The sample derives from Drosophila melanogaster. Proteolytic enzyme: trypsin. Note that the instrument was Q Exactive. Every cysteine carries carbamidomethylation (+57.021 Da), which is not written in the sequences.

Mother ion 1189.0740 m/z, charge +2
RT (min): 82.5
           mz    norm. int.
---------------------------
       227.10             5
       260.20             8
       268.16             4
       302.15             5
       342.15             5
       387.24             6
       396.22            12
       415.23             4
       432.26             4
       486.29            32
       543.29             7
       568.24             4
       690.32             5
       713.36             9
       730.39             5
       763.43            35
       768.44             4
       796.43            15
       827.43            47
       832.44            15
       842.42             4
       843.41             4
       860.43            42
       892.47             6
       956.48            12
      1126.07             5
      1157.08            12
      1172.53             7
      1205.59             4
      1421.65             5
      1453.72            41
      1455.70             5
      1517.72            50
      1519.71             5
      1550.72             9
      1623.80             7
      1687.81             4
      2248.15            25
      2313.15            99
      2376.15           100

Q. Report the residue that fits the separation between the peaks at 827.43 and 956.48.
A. The difference is 129.05, which corresponds to glutamate (E), residue mass 129.04.

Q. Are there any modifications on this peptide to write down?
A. Yep: oxidation on M6 and oxidation on M17.

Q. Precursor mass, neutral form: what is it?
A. 2376.133 Da. Working: subtract the proton mass 1.00728 from the m/z, then multiply by 2.

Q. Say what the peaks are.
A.
260.20	y(2)
486.29	y(4)
827.43	y(7)
956.48	y(8)
1517.72	y(13)
1687.81	y(15)
302.15	b(3)
415.23	b(4)
543.29	b(5)
690.32	b(6)
860.43	b(8)
1205.59	b(11)
1550.72	b(14)
713.36	y(6)-NH3
763.43	y(7)-CH4SO
892.47	y(8)-CH4SO
1453.72	y(13)-CH4SO
796.43	b(8)-CH4SO
842.42	b(8)-H2O
843.41	b(8)-NH3
387.24	a(4)
832.44	a(8)
1157.08	precursor-CH4SO++
268.16	internal PGL
342.15	internal PPM[+15.9949]
396.22	internal PGLQ
568.24	internal PPM[+15.9949]PE

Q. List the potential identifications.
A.
#1 FPGLQM[+15.9949]GLPTFTDEPPM[+15.9949]PELK | confident

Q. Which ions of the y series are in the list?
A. y2, y4, y7, y8, y13 and y15.

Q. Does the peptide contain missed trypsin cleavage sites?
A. Count: 0.

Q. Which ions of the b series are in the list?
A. b3, b4, b5, b6, b8, b11 and b14.